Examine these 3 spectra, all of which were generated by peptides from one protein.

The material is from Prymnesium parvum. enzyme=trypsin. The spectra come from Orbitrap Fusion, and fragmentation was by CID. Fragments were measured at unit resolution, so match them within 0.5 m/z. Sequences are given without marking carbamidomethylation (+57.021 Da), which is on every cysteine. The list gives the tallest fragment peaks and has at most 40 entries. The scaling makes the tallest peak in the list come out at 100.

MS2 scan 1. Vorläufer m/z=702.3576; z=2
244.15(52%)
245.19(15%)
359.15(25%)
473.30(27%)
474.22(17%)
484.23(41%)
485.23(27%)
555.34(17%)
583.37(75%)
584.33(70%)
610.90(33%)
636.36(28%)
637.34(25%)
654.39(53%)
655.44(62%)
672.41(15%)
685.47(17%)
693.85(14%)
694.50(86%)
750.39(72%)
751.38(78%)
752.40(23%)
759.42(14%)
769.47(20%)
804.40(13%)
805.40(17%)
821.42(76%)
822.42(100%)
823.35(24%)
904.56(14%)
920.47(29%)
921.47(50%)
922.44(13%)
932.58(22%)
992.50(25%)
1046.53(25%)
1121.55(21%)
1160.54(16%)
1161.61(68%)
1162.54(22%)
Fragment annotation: 244.15 [y2] | 359.15 [y3] | 473.30 [y4] | 636.36 [y5] | 750.39 [y6] | 821.42 [y7] | 920.47 [y8] | 484.23 [b5] | 583.37 [b6] | 654.39 [b7] | 1160.54 [b11] | 804.40 [y7-NH3] | 751.38 [b8-NH3] | 555.34 [a6] | 752.40 [b8-NH3 M+1]
Ranking:
  AIVEAVANYNDPK [high]

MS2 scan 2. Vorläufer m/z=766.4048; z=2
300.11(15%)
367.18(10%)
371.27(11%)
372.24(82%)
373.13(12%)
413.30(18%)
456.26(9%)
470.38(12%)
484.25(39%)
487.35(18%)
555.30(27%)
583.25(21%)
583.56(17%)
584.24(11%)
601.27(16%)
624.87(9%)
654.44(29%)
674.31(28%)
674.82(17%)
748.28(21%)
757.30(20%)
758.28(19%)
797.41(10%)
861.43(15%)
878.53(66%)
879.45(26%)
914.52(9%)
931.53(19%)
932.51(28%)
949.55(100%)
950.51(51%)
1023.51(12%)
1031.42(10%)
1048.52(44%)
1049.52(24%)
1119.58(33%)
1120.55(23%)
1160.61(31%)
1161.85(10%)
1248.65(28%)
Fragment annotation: 372.24 [y3] | 487.35 [y4] | 601.27 [y5] | 878.53 [y7] | 949.55 [y8] | 1048.52 [y9] | 1119.58 [y10] | 1248.65 [y11] | 624.87 [y11++] | 674.31 [y12++] | 413.30 [b4] | 484.25 [b5] | 583.25 [b6] | 654.44 [b7] | 931.53 [b9] | 1160.61 [b11] | 470.38 [y4-NH3] | 861.43 [y7-NH3] | 932.51 [y8-NH3] | 914.52 [b9-NH3] | 456.26 [a5] | 555.30 [a6] | 757.30 [p-H2O++] | 373.13 [y3 M+1] | 879.45 [y7 M+1] | 950.51 [y8 M+1] | 1049.52 [y9 M+1] | 1120.55 [y10 M+1]
Ranking:
  AIVEAVANYNDPKK [high]

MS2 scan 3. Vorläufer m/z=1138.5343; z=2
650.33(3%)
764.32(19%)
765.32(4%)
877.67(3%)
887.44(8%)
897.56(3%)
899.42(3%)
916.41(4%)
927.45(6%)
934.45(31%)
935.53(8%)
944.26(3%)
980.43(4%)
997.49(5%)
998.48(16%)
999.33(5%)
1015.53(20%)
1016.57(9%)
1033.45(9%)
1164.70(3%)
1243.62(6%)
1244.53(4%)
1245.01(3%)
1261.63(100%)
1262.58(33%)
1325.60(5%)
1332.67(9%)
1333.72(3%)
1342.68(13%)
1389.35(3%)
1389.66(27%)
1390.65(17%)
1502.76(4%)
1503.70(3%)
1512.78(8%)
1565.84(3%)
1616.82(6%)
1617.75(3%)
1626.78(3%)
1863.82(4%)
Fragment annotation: 650.33 [y5] | 764.32 [y6] | 934.45 [y8] | 1033.45 [y9] | 1164.70 [y10] | 1261.63 [y11] | 1332.67 [y12] | 1389.66 [y13] | 1502.76 [y14] | 1616.82 [y15] | 1863.82 [y17] | 887.44 [b8] | 1015.53 [b10] | 1342.68 [b13] | 1512.78 [b15] | 1626.78 [b16] | 927.45 [b9-NH3] | 997.49 [b10-H2O] | 998.48 [b10-NH3] | 1325.60 [b13-NH3] | 765.32 [y6 M+1] | 935.53 [y8 M+1] | 999.33 [b10-NH3 M+1] | 1016.57 [b10 M+1] | 1262.58 [y11 M+1] | 1333.72 [y12 M+1] | 1390.65 [y13 M+1] | 1503.70 [y14 M+1] | 1617.75 [y15 M+1]
Ranking:
  LAEVSCNLGAPMVGINCDDLK [high]

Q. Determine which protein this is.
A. pyridoxal 5'-phosphate synthase (glutamine hydrolyzing) (AB1Y20_006177, A0AB34J3T8).

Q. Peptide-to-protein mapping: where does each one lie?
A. AIVEAVANYNDPK (268-280), AIVEAVANYNDPKK (268-281), LAEVSCNLGAPMVGINCDDLK (282-302).

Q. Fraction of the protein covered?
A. Residues covered: 35; residues in the protein: 328; coverage: 11%.